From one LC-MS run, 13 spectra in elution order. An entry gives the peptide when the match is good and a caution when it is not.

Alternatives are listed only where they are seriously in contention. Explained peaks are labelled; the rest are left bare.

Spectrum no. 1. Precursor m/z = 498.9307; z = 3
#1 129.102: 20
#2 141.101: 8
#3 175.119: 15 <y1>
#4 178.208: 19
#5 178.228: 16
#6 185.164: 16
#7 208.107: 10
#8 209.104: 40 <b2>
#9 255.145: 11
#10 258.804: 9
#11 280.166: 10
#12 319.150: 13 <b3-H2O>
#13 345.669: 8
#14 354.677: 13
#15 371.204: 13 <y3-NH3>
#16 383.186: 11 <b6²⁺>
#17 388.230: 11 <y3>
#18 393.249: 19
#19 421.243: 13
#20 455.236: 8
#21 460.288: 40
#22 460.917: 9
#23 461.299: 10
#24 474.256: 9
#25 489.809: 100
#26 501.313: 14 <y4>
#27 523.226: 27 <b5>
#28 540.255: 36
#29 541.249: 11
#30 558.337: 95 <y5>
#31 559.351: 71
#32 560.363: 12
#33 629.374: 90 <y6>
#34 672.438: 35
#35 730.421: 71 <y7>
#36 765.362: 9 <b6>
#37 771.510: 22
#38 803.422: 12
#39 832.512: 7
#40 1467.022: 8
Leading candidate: HAQGEK(+114.04)TAGINVR
Posterior probability: 99%
Formula: C61H103N23O21
Theoretical neutral mass: 1493.7699 Da
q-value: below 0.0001
Residues the ladder does not order: H1-A2, Q3-E5, N11-V12

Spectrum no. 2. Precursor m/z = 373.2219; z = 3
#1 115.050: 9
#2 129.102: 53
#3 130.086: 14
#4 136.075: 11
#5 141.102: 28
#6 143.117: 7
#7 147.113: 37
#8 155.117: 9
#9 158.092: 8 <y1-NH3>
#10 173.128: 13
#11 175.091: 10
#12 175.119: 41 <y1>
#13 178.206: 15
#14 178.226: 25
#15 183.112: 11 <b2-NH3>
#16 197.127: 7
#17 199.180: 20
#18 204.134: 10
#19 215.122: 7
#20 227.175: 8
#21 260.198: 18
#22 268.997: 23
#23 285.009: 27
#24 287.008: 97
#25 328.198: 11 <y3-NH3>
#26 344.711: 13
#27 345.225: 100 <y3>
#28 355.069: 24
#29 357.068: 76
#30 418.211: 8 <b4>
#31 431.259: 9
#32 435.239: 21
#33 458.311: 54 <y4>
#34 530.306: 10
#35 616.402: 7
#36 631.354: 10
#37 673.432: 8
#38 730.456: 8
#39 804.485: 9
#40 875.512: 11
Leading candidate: KAMSK(+114.04)LGLR
Posterior probability: 95%
Formula: C47H88N16O13S
Theoretical neutral mass: 1116.6437 Da
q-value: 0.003
Residues the ladder does not order: K1-S4, G7-L8

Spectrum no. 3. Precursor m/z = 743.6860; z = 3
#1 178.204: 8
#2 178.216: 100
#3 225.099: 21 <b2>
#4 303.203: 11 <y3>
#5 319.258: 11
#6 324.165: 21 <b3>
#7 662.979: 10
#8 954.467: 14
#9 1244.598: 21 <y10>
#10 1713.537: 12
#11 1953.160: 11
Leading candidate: SHVATC(+57.02)SK(+114.04)YQNYIMEGVK
Posterior probability: 60%

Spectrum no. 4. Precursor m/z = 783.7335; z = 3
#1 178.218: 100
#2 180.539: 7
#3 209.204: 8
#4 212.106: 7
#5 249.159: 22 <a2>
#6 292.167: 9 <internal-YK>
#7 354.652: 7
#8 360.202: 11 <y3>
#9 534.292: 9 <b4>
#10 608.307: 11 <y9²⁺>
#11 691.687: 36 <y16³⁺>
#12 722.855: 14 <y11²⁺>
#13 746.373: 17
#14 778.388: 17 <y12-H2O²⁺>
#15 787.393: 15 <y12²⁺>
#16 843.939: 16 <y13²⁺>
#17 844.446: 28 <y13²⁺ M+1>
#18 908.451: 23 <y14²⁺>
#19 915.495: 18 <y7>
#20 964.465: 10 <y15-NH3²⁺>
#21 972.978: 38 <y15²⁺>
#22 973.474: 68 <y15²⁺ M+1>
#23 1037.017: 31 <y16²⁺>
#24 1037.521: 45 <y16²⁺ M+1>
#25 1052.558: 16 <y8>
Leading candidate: LYKEELEQTYHAK(+114.04)LENAR
Posterior probability: 99%
Formula: C103H161N29O34
Theoretical neutral mass: 2348.1761 Da
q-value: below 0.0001
Residues the ladder does not order: L1-Y2, Q8-T9, A12-E15, N16-R18

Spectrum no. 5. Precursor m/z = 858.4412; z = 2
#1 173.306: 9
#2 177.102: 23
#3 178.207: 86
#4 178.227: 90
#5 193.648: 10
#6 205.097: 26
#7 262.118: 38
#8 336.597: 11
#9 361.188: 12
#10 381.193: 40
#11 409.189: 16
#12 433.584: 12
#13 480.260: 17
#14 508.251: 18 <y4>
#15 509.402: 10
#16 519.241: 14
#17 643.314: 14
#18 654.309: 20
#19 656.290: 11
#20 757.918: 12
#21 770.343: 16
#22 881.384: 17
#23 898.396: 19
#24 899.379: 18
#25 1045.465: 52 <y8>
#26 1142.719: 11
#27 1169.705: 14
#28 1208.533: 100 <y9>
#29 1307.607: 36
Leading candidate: IPAILYLC(+57.02)YTDVM(+15.99)K
Posterior probability: 60%
Probable co-eluting peptide: GFGFVYFQNHDAADK [z=2] - b2 205.097, b3 262.118, b4 409.189, y5 519.241, y7 770.343, y8 898.396, y11 1307.607

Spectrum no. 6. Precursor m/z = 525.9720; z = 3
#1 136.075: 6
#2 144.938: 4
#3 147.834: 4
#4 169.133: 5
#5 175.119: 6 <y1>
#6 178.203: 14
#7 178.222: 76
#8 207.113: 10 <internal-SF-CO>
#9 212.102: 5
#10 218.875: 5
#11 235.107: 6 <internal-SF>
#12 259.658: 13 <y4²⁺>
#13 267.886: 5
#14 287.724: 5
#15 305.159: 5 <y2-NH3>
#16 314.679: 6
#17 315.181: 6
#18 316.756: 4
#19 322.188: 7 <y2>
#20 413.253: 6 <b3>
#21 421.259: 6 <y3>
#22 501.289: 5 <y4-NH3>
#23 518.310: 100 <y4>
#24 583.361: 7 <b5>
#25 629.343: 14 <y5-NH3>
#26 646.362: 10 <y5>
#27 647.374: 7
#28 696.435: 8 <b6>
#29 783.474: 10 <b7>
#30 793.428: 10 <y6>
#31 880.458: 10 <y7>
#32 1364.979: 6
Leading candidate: LGK(+114.04)LGISFQPVFR
Posterior probability: 99%
Formula: C74H118N20O18
Theoretical neutral mass: 1574.8933 Da
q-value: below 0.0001
Residues the ladder does not order: L1-K3, L4-G5

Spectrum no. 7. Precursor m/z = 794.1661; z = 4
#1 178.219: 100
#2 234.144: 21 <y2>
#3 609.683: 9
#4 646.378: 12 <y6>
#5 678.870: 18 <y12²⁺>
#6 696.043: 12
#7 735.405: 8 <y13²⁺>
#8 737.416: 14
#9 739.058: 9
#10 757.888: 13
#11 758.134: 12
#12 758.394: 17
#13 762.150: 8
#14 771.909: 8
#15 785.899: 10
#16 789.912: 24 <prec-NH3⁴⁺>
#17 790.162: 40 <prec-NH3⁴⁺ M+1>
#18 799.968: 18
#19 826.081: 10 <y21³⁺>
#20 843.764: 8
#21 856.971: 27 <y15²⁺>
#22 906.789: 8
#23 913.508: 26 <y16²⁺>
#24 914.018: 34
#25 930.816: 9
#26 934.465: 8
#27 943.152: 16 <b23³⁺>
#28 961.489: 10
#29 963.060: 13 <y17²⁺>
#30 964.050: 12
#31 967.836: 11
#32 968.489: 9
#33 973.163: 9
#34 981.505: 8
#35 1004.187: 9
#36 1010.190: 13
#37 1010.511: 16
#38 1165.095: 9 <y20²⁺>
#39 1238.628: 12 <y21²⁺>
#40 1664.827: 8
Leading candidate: K(+114.04)QQAKFDEC(+57.02)VLDKLGWVRPDLGELSK
Posterior probability: 55%
Not ruled out: KQQAK(+114.04)FDEC(+57.02)VLDKLGWVRPDLGELSK (35%)

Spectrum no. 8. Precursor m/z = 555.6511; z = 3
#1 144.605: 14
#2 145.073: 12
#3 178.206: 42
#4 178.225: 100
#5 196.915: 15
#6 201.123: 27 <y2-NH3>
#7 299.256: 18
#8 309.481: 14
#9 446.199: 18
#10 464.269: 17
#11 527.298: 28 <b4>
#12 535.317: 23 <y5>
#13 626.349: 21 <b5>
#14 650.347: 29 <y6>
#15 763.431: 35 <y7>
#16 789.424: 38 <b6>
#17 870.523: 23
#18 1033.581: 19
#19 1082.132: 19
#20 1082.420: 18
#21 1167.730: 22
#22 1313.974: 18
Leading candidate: K(+114.04)GNLVYIIDFGLAK
Posterior probability: 90%
Formula: C78H125N19O21
Theoretical neutral mass: 1663.9297 Da
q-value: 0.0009
Residues the ladder does not order: K1-L4, F10-K14

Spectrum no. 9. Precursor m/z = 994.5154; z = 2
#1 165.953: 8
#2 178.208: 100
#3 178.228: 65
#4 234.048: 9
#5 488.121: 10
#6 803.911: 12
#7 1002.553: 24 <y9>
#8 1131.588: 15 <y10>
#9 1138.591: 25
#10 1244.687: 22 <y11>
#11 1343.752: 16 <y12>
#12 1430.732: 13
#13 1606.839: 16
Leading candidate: EVTWEVLEGEVEKEALK
Posterior probability: 90%
Formula: C89H142N20O31
Theoretical neutral mass: 1987.0150 Da
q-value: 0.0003
Residues the ladder does not order: E1-E5, G9-K17

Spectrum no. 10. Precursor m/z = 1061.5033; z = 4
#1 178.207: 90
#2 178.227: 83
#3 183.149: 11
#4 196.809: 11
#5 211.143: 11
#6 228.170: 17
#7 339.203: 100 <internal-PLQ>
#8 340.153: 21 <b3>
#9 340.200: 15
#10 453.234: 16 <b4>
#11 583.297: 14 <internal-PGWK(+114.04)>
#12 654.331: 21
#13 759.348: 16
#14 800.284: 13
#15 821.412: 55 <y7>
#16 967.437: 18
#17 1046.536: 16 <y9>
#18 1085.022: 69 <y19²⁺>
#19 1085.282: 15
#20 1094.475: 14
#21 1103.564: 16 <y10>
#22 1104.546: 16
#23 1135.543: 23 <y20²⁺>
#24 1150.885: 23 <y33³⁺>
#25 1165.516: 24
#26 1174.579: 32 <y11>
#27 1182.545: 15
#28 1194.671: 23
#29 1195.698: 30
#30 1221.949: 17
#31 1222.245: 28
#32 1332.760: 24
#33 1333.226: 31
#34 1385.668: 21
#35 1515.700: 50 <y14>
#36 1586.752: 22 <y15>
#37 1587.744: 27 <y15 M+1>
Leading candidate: (+42.01)-AEPLQPDPGAAEDAAAQAVETPGWK(+114.04)APEDAGPQPGSYEIR
Posterior probability: 90%
Formula: C184H276N50O66
Theoretical neutral mass: 4241.9778 Da
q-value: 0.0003
Residues the ladder does not order: A1-P3, Q5-D7, P8-E20, P22-K25, P27-D29, P32-Q33, P34-R40

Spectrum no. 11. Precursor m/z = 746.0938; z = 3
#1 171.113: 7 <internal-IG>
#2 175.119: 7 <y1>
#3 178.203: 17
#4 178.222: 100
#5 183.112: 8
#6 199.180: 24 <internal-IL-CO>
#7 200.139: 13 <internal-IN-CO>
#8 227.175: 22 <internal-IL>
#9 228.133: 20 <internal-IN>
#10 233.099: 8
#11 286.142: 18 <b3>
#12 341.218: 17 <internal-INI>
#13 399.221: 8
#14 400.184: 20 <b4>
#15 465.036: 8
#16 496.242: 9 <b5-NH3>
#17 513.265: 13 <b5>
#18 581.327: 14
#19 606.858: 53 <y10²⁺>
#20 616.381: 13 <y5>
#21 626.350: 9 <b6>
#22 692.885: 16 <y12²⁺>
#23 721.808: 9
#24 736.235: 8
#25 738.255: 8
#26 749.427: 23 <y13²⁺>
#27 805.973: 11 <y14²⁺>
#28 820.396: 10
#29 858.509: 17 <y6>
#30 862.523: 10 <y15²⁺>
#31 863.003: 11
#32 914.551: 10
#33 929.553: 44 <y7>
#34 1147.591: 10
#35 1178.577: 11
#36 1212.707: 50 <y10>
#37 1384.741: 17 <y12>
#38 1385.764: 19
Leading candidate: GDINILLIGDPSVAK(+114.04)SQLLR
Posterior probability: 99%
Formula: C98H170N28O31
Theoretical neutral mass: 2235.2587 Da
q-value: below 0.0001
Residues the ladder does not order: G1-I3, G9-D10, P11-V13, S16-L19

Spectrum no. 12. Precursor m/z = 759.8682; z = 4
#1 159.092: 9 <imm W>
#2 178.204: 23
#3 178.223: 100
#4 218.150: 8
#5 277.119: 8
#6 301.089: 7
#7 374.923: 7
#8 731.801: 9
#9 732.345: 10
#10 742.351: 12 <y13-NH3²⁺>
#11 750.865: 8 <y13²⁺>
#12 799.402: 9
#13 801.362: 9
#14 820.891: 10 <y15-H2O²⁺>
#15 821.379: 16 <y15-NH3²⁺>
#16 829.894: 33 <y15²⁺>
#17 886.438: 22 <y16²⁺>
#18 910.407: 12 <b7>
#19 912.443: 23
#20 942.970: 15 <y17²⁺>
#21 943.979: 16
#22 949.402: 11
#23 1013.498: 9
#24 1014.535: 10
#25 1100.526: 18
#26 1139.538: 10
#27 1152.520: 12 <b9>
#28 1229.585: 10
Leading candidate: FFM(+15.99)PAWNLEIIGTYAQTEMGHGTHLR
Posterior probability: 60%

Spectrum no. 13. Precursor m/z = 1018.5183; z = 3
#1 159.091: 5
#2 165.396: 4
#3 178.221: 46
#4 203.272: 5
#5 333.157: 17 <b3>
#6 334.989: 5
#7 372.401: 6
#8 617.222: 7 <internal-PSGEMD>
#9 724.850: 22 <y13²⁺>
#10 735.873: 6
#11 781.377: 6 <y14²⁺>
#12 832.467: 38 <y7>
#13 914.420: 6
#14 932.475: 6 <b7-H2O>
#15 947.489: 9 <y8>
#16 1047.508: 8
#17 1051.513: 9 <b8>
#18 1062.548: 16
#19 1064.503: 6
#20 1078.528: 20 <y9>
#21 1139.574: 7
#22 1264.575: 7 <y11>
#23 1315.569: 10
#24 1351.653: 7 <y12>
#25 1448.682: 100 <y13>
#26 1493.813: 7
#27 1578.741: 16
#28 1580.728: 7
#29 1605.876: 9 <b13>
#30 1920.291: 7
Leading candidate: NAFFK(+114.04)DLTSIQLLPSGEMDPNFISVR
Posterior probability: 90%
Formula: C137H213N35O42S
Theoretical neutral mass: 3052.5328 Da
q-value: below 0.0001
Residues the ladder does not order: N1-F3, F4-T8, S9-L12, G16-E17, P20-R26

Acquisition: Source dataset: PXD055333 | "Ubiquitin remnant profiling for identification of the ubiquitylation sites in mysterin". Sample from Homo sapiens. Enzyme: trypsin. Which instrument and fragmentation? Orbitrap Fusion Lumos and HCD.